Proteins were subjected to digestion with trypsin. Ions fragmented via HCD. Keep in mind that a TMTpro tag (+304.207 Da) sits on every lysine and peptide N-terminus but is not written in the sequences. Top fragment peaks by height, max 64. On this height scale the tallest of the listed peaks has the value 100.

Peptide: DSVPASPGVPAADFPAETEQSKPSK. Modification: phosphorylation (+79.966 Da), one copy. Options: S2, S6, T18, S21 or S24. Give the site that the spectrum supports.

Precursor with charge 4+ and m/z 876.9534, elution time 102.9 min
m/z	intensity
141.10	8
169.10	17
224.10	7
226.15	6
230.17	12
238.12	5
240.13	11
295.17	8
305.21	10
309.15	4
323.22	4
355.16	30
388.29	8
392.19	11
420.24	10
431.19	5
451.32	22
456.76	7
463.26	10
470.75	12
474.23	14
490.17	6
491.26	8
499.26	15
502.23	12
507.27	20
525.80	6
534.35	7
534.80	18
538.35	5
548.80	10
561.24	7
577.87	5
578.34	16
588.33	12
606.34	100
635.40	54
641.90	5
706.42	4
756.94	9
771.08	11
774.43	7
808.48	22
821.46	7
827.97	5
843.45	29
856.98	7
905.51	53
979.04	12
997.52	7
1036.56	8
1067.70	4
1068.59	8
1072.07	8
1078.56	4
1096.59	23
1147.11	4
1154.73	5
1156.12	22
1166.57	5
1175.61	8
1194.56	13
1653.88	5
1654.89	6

The site that agrees with b_2 at 507.27, b_3 at 606.34 and b_5 at 774.43 is S6 and not S2. S6 fits y_11 2+ at 905.51, y_16 2+ at 1156.12 and b_9 at 1194.56; the alternative, T18, fails to. Evidence: y_11 2+ at 905.51, y_16 2+ at 1156.12 and b_9 at 1194.56. Fits S6. Does not fit S21. The site of modification is S6; the peptide is DSVPAS(+79.97)PGVPAADFPAETEQSKPSK.

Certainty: near certain
Fragment ions: 141.10 [int PA-CO]; 169.10 [int PA]; 240.13 [int PAA]; 305.21 [cleaved tag]; 355.16 [int PAAD]; 420.24 [b_1]; 431.19 [int ADFP]; 451.32 [y_1]; 490.17 [int PAS(+79.97)PG]; 502.23 [int PAADF]; 507.27 [b_2]; 534.35 [y_4 2+]; 538.35 [y_2]; 577.87 [y_5 2+]; 578.34 [a_3]; 588.33 [b_3-H2O]; 606.34 [b_3]; 635.40 [y_3]; 641.90 [y_6 2+]; 706.42 [y_7 2+]; 756.94 [y_8 2+]; 771.08 [y_16 3+]; 774.43 [b_5]; 821.46 [y_9 2+]; 843.45 [b_6-H3PO4]; 856.98 [y_10 2+]; 905.51 [y_11 2+]; 979.04 [y_12 2+]; 997.52 [b_8-H3PO4]; 1036.56 [y_13 2+]; 1067.70 [y_4]; 1072.07 [y_14 2+]; 1096.59 [b_9-H3PO4]; 1147.11 [y_16-H2O 2+]; 1154.73 [y_5]; 1156.12 [y_16 2+]; 1166.57 [a_9]; 1194.56 [b_9]